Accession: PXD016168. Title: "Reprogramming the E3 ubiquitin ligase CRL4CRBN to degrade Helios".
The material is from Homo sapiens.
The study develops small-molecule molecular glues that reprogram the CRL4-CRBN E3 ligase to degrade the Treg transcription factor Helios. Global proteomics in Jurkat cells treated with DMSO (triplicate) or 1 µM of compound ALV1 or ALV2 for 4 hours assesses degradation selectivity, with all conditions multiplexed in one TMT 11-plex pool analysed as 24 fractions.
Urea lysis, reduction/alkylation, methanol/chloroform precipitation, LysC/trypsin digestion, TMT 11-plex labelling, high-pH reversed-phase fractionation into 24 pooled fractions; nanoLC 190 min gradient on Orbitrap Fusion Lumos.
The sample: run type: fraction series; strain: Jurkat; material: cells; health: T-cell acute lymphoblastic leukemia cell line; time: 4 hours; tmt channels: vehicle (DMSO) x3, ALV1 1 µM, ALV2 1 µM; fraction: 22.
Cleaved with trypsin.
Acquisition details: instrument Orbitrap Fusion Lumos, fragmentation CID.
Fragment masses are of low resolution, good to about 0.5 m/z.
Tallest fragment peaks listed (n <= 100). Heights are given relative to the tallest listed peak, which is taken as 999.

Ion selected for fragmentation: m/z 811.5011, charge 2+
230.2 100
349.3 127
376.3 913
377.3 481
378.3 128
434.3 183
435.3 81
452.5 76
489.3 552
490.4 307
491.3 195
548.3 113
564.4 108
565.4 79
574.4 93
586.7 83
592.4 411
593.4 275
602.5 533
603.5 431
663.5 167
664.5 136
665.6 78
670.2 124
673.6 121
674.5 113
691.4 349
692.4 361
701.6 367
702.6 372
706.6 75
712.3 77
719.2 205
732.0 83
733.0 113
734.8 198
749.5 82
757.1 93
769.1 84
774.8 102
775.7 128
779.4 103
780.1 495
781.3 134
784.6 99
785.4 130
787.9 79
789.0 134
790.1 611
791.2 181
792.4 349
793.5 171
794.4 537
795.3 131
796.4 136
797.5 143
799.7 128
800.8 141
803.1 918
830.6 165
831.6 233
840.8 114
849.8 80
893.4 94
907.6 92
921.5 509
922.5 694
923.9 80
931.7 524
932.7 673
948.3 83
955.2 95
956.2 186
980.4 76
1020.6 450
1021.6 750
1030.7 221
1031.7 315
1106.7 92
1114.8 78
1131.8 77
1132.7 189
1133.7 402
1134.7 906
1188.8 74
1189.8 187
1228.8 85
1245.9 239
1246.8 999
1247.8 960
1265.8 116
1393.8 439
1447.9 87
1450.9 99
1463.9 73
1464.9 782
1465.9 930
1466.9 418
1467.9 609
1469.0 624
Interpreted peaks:
y(1) +K[+229.1629]	376.3
y(2) +L	489.3
y(3) +L	602.5
y(4) +V	701.6
y(5) +E	830.6
y(6) +T	931.7
y(7) +V	1030.7
y(8) +T	1131.8
y(9) +G	1188.8
y(10) +G	1245.9
b(2) +[+229.1629]-FG	434.3
b(3) +G	491.3
b(4) +T	592.4
b(5) +V	691.4
b(6) +T	792.4
b(7) +E	921.5
b(8) +V	1020.6
b(9) +L	1133.7
b(10) +L	1246.8
y(8)-17	1114.8
b(4)-18	574.4
a(1)	349.3
a(4)	564.4
a(5)	663.5
y(10)-17 or b(10)-18	1228.8
b(6) isotope	793.5
b(10) isotope	1247.8
Likeliest peptide: [+229.1629]-FGGTVTEVLLK[+229.1629]
Confidence: firm
Mods: a TMT 6/10/11-plex tag on the N-terminus and a TMT 6/10/11-plex tag on K11; Calculated mass: 1620.9856 Da; Matched intensity: 34%; Backbone bonds with an ion: 10 of 10; Order taken from the database: none